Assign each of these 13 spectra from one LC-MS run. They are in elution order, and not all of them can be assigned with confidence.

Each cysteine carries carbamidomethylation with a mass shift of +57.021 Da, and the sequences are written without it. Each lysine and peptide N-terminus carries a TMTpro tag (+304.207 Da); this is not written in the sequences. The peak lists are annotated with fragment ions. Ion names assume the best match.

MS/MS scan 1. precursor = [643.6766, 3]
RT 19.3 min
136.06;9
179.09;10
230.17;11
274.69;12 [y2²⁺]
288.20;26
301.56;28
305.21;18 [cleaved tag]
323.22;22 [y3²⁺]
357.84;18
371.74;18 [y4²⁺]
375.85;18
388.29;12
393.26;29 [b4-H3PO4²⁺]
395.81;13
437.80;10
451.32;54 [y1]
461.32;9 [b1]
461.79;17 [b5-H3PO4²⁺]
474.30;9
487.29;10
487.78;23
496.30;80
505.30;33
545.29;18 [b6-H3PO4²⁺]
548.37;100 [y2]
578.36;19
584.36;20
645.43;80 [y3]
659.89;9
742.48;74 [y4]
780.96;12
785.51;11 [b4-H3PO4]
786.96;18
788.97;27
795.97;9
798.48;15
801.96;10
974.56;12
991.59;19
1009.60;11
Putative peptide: RRVS(ph)HS(ph)PPPK
Conf.: 99%
Modified residues: phosphorylation on S4 and phosphorylation on S6; Precursor error: +1.9 ppm

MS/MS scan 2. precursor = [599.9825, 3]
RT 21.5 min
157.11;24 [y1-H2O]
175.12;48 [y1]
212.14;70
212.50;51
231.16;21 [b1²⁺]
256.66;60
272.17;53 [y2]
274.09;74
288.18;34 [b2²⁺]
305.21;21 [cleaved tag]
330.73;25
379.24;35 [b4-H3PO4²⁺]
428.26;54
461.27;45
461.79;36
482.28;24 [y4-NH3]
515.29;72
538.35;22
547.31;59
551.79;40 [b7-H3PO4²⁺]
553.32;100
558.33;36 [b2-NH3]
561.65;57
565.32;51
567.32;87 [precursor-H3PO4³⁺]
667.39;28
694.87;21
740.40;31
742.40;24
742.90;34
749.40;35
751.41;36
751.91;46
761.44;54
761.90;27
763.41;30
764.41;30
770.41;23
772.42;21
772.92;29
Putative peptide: RNLS(ph)SEEVARPR
Conf.: 80%
Other possibilities: RNLSS(ph)EEVARPR (prob. 15%)

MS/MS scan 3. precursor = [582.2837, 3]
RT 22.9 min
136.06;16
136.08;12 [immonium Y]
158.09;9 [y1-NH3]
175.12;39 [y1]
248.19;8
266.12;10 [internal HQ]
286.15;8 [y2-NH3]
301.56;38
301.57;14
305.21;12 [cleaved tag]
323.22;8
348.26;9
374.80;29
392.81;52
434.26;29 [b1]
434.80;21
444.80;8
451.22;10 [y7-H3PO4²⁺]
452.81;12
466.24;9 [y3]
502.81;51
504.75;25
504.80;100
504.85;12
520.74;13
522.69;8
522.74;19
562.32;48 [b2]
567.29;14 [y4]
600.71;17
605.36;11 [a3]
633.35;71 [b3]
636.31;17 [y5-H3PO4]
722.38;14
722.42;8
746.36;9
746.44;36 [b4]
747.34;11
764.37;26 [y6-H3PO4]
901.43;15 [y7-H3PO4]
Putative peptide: EQALHQS(ph)TYQR
Conf.: 98%
Modified residues: phosphorylation on S7; Precursor error: +1.5 ppm

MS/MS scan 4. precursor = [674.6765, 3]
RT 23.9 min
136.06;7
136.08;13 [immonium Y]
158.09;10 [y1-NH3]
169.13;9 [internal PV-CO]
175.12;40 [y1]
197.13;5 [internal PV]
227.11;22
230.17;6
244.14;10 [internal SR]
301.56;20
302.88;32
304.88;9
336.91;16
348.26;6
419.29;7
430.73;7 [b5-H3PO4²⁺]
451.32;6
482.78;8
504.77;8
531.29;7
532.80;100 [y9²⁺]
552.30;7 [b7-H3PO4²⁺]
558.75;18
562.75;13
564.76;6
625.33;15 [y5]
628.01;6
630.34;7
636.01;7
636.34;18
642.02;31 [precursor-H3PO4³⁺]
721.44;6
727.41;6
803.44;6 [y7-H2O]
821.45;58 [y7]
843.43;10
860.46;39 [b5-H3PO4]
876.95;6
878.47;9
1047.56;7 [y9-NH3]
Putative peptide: RNS(ph)TDSRPVSVTYR
Conf.: 60%
Other possibilities: RNST(ph)DSRPVSVTYR (prob. 25%)

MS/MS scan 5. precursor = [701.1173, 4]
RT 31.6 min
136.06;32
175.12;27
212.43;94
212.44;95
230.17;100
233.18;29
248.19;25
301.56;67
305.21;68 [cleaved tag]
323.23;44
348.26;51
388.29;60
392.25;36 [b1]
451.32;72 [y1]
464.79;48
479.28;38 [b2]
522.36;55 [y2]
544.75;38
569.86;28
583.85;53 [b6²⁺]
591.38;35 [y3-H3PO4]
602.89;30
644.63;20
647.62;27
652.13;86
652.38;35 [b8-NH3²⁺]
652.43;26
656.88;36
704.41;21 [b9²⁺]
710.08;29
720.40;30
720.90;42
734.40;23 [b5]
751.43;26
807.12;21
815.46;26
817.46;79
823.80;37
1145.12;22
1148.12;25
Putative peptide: SSPASKPGSTPSRPS(ph)S(ph)AK
Conf.: 30%
Other possibilities: SSPASKPGST(ph)PSRPSS(ph)AK (prob. 25%); SSPASKPGSTPS(ph)RPSS(ph)AK (prob. 20%)

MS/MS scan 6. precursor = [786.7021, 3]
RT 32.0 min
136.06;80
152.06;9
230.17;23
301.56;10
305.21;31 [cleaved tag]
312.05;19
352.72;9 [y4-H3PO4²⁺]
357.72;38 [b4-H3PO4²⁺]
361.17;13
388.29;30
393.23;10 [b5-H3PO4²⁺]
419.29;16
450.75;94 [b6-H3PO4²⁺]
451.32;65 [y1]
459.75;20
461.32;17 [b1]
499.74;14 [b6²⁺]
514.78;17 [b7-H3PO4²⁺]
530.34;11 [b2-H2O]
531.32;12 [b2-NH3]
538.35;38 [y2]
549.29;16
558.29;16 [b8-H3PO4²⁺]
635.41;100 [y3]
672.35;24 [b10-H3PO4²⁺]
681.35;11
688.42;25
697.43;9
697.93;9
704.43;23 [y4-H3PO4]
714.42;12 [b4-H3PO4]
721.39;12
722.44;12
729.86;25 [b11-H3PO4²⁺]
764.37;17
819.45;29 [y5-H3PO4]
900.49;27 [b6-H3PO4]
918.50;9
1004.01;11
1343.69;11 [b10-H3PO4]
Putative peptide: RSPS(ph)ADQSLDDS(ph)PSK
Conf.: 90%
Other possibilities: RS(ph)PSADQSLDDS(ph)PSK (prob. 5%)
Modified residues: phosphorylation on S4 and phosphorylation on S12; Precursor error: +2.0 ppm

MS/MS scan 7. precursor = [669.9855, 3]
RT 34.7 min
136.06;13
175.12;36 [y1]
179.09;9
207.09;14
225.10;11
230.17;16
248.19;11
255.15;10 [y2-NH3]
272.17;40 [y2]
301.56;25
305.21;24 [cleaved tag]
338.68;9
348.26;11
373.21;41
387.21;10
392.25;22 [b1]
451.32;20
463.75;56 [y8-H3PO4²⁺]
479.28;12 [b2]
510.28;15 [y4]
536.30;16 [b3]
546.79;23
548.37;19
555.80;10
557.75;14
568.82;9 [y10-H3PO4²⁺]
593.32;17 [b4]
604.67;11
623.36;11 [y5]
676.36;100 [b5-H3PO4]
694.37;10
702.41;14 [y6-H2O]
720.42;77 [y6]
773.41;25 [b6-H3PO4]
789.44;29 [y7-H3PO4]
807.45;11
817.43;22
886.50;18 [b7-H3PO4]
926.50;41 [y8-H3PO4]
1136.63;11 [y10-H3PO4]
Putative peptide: SSGGT(ph)PLHS(ph)PLHTPR
Conf.: 99%
Modified residues: phosphorylation on T5 and phosphorylation on S9; Precursor error: +2.3 ppm

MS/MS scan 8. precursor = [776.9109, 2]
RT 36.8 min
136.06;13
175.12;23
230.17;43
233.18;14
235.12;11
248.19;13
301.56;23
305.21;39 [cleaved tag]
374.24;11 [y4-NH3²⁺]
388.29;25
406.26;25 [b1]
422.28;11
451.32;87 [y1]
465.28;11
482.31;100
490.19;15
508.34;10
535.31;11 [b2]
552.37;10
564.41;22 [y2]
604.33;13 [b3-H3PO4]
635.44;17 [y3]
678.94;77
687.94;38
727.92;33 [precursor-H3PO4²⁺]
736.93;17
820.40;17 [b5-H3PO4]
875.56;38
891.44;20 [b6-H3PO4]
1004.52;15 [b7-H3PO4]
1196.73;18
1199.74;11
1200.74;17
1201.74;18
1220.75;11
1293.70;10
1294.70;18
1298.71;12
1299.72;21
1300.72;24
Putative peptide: TES(ph)SEALK
Conf.: 85%
Other possibilities: TESS(ph)EALK (prob. 15%)
Modified residues: phosphorylation on S3; Precursor error: +1.9 ppm

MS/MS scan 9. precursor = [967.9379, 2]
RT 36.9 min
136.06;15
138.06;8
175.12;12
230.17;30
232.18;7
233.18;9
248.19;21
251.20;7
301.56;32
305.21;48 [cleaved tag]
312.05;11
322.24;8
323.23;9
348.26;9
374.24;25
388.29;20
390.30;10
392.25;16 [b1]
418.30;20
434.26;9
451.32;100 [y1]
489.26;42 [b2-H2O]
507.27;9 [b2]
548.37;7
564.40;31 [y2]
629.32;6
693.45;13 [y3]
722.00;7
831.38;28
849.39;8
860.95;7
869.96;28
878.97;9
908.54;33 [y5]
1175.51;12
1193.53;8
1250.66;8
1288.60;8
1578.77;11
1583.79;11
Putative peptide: SDS(ph)AS(ph)DSQEIK
Conf.: 40%
Other possibilities: S(ph)DSAS(ph)DSQEIK (prob. 20%); S(ph)DS(ph)ASDSQEIK (prob. 15%); SDS(ph)ASDS(ph)QEIK (prob. 10%)

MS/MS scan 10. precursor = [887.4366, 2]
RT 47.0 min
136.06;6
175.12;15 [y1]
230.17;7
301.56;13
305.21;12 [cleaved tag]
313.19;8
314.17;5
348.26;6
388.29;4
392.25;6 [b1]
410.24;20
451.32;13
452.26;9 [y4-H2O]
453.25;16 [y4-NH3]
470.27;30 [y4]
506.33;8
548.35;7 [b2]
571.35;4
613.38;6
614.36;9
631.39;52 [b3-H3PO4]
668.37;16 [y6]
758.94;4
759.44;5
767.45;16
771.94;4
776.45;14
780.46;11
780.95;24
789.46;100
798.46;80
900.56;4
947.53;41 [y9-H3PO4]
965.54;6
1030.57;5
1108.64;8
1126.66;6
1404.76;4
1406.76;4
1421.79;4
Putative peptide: SRT(ph)PS(ph)LPTPPTR
Conf.: 90%
Other possibilities: SRT(ph)PSLPT(ph)PPTR (prob. 5%)
Modified residues: phosphorylation on T3 and phosphorylation on S5; Precursor error: +2.2 ppm

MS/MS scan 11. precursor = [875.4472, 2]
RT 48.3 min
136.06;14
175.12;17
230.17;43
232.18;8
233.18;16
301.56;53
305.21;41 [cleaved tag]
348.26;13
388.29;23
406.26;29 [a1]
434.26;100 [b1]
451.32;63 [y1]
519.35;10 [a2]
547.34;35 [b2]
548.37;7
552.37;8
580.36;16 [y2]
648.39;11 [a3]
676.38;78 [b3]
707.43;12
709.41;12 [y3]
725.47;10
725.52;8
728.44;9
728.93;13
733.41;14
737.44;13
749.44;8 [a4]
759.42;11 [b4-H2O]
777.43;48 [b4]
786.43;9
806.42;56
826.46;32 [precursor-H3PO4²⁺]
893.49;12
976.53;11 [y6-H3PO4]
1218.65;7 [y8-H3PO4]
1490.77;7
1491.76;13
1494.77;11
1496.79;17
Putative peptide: ELETPS(ph)EEK
Conf.: 55%
Other possibilities: ELET(ph)PSEEK (prob. 40%)

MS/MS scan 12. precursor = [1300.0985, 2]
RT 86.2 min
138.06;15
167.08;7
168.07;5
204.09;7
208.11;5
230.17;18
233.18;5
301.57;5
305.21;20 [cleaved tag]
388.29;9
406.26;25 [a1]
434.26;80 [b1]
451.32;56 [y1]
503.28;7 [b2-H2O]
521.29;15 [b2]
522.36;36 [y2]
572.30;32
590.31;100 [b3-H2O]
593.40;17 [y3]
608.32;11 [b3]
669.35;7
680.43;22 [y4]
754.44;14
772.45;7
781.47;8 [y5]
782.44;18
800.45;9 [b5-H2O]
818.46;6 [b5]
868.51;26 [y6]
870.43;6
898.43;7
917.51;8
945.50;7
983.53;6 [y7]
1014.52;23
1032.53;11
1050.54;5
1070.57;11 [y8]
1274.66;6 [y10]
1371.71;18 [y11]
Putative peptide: ESSPLY(ph)S(ph)PGFSDSTSAAK
Conf.: 55%
Other possibilities: ESS(ph)PLYS(ph)PGFSDSTSAAK (prob. 35%); ESS(ph)PLY(ph)SPGFSDSTSAAK (prob. 5%)

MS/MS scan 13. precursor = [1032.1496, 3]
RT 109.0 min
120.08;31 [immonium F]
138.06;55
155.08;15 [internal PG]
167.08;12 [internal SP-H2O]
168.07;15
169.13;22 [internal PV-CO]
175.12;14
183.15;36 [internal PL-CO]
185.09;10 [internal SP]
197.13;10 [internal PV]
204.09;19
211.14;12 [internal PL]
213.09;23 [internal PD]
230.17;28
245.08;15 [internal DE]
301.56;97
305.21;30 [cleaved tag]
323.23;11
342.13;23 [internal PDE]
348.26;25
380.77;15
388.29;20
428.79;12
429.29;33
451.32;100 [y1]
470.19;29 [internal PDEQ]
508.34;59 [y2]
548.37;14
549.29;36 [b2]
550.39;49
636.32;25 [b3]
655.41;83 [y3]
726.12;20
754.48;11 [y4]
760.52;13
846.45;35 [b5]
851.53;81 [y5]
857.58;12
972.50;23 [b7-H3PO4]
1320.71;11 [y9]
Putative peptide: EDSPLGS(ph)PGSQPGT(ph)PDEQPVFGK
Conf.: 60%
Other possibilities: EDSPLGS(ph)PGS(ph)QPGTPDEQPVFGK (prob. 25%)

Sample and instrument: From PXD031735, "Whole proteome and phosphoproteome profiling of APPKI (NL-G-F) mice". Species: Mus musculus. Brain proteome and phosphoproteome of APP knock-in (NL-G-F) mice were profiled with TMT labelling and compared with wild type controls to understand molecular changes in amyloid pathology. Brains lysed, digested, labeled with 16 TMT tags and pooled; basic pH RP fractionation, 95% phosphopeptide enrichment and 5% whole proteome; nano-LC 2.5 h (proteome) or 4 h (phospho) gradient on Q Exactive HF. Proteins were digested with trypsin. The mass spectrometer used was Q Exactive HF, with HCD as the fragmentation method.